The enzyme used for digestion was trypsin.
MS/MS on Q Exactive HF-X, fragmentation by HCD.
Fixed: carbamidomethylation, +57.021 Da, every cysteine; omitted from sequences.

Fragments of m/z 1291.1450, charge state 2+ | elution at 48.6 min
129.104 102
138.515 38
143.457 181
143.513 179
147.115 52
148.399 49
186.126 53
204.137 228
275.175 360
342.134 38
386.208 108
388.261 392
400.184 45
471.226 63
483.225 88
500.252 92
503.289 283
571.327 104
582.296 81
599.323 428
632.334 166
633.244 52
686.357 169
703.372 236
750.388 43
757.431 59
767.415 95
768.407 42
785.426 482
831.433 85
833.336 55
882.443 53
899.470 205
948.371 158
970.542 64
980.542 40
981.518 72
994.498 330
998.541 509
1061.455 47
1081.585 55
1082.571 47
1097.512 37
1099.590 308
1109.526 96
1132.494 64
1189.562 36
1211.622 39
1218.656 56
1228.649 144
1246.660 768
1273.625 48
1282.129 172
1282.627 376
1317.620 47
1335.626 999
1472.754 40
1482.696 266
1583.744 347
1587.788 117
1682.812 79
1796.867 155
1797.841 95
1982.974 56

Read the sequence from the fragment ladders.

The precursor, m/z 1291.1450 with charge state 2+, has neutral mass 2580.275 Da.

y ions: C-terminus first, starting mass water plus a proton (19.018):
y1 147.115: +128.097 = K
y2 204.137: +57.022 = G
y3 275.175: +71.038 = A
y4 388.261: +113.086 = L/I
y5 503.289: +115.028 = D
y6 632.334: +129.045 = E
y7 703.372: +71.038 = A
y8 831.433: +128.061 = Q
y9 994.498: +163.065 = Y
y10 1109.526: +115.028 = D
y12 1335.626: +226.100 = a gap, perhaps E + P
y13 1482.696: +147.070 = F
y14 1583.744: +101.048 = T
y15 1682.812: +99.068 = V
y16 1796.867: +114.055 = N
y18 1982.974: +186.107 = a gap, perhaps S + V
Between the last y ion and the whole peptide (MH+): 598.31 = a gap (residues unknown)

From a start of one proton (1.007), the b ions read from the N-terminal end:
b? 386.208: +385.201 = a gap (residues unknown)
b? 500.252: +114.044 = N
b? 599.323: +99.071 = V
b? 686.357: +87.034 = S
b? 785.426: +99.069 = V
b? 899.470: +114.044 = N
b? 998.541: +99.071 = V
b? 1099.590: +101.049 = T
b? 1246.660: +147.070 = F
b? 1472.754: +226.094 = a gap, perhaps E + P
b? 1587.788: +115.034 = D

Together the steps give <385.201>NVSVNVTF<226.094>DYQAEDLAGK, with each open stretch written as its mass. Leu and Ile weigh the same, so both are written L.

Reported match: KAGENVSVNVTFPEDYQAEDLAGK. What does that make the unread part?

385.201 = KAGE (calculated 385.196)
226.094 = PE (calculated 226.095)
Peptide mass: 2580.234 Da (calculated).

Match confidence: 99%
Assignments: 129.104 (y1-H2O); 147.115 (y1); 186.126 (y2-H2O); 204.137 (y2); 275.175 (y3); 342.134 (int PED); 386.208 (b4); 388.261 (y4); 483.225 (b5-NH3); 500.252 (b5); 503.289 (y5); 571.327 (a6); 582.296 (b6-NH3); 599.323 (b6); 632.334 (y6); 686.357 (b7); 703.372 (y7); 757.431 (a8); 767.415 (b8-H2O); 768.407 (b8-NH3); 785.426 (b8); 831.433 (y8); 882.443 (b9-NH3); 899.470 (b9); 970.542 (a10); 981.518 (b10-NH3); 994.498 (y9); 998.541 (b10); 1081.585 (b11-H2O); 1082.571 (b11-NH3); 1097.512 (b20^2+); 1099.590 (b11); 1109.526 (y10); 1228.649 (b12-H2O); 1246.660 (b12); 1282.129 (parent-H2O^2+); 1282.627 (parent-NH3^2+); 1317.620 (y12-H2O); 1335.626 (y12); 1472.754 (b14); 1482.696 (y13); 1583.744 (y14); 1587.788 (b15); 1682.812 (y15); 1796.867 (y16); 1982.974 (y18)